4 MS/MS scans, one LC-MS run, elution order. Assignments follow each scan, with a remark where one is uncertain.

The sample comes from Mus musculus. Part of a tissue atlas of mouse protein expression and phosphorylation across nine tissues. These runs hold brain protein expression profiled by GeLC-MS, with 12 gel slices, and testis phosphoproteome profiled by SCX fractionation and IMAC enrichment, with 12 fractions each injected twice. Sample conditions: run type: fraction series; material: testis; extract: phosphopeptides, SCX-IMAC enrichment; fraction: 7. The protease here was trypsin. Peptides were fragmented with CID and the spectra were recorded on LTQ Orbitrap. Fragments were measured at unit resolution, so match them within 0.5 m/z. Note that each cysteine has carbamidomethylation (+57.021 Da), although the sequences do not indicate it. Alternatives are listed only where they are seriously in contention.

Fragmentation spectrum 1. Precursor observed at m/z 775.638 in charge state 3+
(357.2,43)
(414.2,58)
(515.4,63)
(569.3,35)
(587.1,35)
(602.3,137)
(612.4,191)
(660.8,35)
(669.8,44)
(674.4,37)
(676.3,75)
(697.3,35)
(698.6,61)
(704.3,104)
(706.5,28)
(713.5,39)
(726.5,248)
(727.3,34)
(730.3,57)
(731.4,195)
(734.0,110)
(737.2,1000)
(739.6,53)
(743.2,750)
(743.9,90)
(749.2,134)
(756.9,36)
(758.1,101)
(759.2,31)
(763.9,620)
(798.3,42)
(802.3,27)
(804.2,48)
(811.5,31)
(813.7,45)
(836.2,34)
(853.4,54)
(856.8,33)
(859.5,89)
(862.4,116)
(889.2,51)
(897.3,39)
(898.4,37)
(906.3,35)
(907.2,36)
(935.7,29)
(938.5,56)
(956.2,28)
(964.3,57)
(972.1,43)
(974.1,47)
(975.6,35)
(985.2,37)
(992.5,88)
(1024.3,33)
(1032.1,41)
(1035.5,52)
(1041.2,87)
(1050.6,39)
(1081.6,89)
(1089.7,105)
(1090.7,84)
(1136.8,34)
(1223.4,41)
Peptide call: KPVS(ph)ENS(ph)CSSDDEQSTGPIK - 0.35 or KPVS(ph)ENSCS(ph)SDDEQSTGPIK - 0.15 or KPVSENS(ph)CS(ph)SDDEQSTGPIK - 0.15 or KPVS(ph)ENSCSS(ph)DDEQSTGPIK - 0.15
Localization is not certain.
Interpreted peaks (first sequence): y3+ (357.2), y4+ (414.2), y5+ (515.4), y6+ (602.3), y7+ (730.3), y8+ (859.5), b11++ (676.3), b12++ (734.0), b13++ (798.3), b14++ (862.4), b8-H3PO4+ (964.3), b13-H3PO4++ (749.2), b15-H3PO4++ (856.8), b19-H3PO4++ (1041.2), y10+ or b19++ (1089.7), precursor-H3PO4+++ (743.2)

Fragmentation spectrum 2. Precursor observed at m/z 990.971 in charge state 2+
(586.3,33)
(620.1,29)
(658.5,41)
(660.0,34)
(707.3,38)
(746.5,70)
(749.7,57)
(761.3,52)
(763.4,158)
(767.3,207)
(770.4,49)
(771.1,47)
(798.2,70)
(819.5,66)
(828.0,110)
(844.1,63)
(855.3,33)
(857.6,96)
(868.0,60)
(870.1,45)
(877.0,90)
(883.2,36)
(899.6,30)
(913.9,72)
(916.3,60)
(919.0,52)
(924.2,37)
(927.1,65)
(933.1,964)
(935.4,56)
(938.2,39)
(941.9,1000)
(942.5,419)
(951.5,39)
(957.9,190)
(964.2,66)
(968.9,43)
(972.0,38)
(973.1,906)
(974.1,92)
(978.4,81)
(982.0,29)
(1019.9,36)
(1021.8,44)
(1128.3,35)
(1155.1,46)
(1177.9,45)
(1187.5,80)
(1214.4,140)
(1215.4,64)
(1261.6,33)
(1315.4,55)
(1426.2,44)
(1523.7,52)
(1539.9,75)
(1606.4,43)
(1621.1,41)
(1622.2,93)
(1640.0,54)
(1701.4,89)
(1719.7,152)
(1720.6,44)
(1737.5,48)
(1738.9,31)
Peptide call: LDNVSHTPSS(ph)YIETLPK - 0.85 or LDNVSHTPS(ph)SYIETLPK - 0.10
Localization is not certain.
Calculated mass: 1979.9241 Da | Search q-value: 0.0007 | Source protein: Nucleosome assembly protein 1-like 4 (Nap1l4, Q78ZA7) | Residues: 45-61
Interpreted peaks (first sequence): y10+ (1214.4), y11++ (658.5), y13+ (1539.9), y13++ (770.4), y15++ (877.0), b7+ (767.3), b9+ (951.5), b13+ (1523.7), y15-H3PO4++ (828.0), b15-H2O+ (1719.7), precursor-H3PO4++ (941.9), precursor-H2O++ (982.0), y10+ M+1 (1215.4)

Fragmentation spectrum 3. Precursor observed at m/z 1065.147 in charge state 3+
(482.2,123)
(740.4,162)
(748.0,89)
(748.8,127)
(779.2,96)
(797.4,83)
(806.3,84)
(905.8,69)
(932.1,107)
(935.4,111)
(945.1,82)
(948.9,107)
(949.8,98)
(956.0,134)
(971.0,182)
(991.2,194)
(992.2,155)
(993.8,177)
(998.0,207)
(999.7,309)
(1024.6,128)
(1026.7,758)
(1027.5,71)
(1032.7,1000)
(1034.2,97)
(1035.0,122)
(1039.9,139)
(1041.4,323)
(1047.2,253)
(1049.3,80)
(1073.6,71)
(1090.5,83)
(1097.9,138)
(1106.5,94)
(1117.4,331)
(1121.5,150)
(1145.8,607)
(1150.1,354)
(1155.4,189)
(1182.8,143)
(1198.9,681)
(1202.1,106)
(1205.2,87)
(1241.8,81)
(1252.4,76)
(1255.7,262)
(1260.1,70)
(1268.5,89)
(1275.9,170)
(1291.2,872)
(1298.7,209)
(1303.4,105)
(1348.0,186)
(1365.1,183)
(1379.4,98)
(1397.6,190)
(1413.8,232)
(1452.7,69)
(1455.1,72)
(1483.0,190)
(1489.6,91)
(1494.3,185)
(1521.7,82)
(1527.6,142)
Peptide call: EVGDVIALSDISPSGAADHS(ph)QEPS(ph)PVGSRR - 0.55 or EVGDVIALSDISPSGAADHSQEPS(ph)PVGS(ph)RR - 0.25 or EVGDVIALSDISPSGAADHS(ph)QEPSPVGS(ph)RR - 0.15
Localization is not certain.
Source protein: Protein Aster-A (Gramd1a, Q8VEF1) | Residues: 246-275
Interpreted peaks (first sequence): y8+ (935.4), y12++ (748.8), y13++ (806.3), y16++ (905.8), y18++ (998.0), y19++ (1041.4), y20++ (1097.9), y21++ (1155.4), y22++ (1198.9), y23++ (1255.7), y24++ (1291.2), y26++ (1397.6), y26+++ (932.1), y27++ (1455.1), y28++ (1483.0), b8+ (797.4), b10+ (999.7), y7-H3PO4+ (740.4), y20-H3PO4++ (1049.3), y21-H3PO4++ (1106.5), y22-H3PO4++ (1150.1), y25-H3PO4++ (1298.7), b5-H2O+ (482.2), y25++ or y26-H3PO4++ (1348.0), precursor-H3PO4+++ (1032.7)

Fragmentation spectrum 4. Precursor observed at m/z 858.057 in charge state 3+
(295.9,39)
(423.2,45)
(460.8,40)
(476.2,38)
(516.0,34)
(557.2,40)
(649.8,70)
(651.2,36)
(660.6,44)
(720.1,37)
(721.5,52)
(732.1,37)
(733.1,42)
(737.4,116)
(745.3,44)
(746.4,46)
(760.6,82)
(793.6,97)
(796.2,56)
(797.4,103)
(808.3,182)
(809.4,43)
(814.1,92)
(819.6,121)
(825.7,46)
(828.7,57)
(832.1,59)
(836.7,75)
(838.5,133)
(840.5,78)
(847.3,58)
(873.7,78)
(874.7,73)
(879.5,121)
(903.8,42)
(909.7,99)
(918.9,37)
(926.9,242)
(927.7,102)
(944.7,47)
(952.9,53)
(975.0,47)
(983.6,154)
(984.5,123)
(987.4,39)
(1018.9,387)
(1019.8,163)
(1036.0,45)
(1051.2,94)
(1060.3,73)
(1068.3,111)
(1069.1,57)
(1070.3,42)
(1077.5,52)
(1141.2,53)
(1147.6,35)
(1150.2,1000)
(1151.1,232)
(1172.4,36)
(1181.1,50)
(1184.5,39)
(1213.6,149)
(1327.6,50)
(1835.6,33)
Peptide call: LCYVALGFEQEMAT(ph)AASSSSLEK - 0.98
Calculated mass: 2571.1274 Da | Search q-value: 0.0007 | Source protein: Actin, cytoplasmic 1 (Actb, Q3TIJ9) | Residues: 216-238
Interpreted peaks: y4+ (476.2), y7+ (737.4), y8+ (808.3), y9+ (879.5), y14++ (760.6), y17++ (926.9), y18++ (983.6), y19++ (1018.9), y20++ (1068.3), y21++ (1150.2), b12++ (721.5), b14++ (847.3), b22++ (1213.6), y11-H2O++ (557.2), y22-H3PO4++ (1181.1), b14-H2O++ (838.5), b16-H2O++ (909.7), b17-H2O++ (952.9), y8+ M+1 (809.4)